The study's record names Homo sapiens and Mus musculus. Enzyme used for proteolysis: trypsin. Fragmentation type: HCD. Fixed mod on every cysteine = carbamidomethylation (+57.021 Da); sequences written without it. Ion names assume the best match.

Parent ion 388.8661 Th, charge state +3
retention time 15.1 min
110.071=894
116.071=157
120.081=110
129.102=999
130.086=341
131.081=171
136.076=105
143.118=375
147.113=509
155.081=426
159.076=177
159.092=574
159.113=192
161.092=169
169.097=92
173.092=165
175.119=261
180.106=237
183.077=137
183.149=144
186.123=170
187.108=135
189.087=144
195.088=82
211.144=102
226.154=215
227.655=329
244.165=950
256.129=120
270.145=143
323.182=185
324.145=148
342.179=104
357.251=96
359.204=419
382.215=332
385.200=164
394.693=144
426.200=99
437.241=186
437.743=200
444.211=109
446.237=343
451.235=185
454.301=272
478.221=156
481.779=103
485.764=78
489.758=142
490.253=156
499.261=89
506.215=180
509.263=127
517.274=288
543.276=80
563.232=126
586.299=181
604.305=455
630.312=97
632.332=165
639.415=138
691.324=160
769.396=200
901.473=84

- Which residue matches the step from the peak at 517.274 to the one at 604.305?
  The distance between the peaks is 87.031, which fits the residue mass of serine (S), 87.032.

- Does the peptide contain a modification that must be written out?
  None to report.

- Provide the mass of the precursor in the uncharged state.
  The calculation (m/z − 1.00728) × 3 returns 1163.576 Da.

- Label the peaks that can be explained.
  604.305 [y6], 359.204 [y3], 446.237 [y4], 517.274 [y5], 175.119 [y1], 180.106 [y3++], 586.299 [y6-H2O], 161.092 [a2], 189.087 [b2], 270.145 [b3-H2O], 256.129 [internal ASP], 444.211 [b5-H2O], 342.179 [y3-NH3], 630.312 [b7-H2O], 499.261 [y5-H2O], 543.276 [b6-H2O]

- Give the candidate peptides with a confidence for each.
  * TSVSSVSASPSR - 99%

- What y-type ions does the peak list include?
  y1, y3, y4, y5 and y6.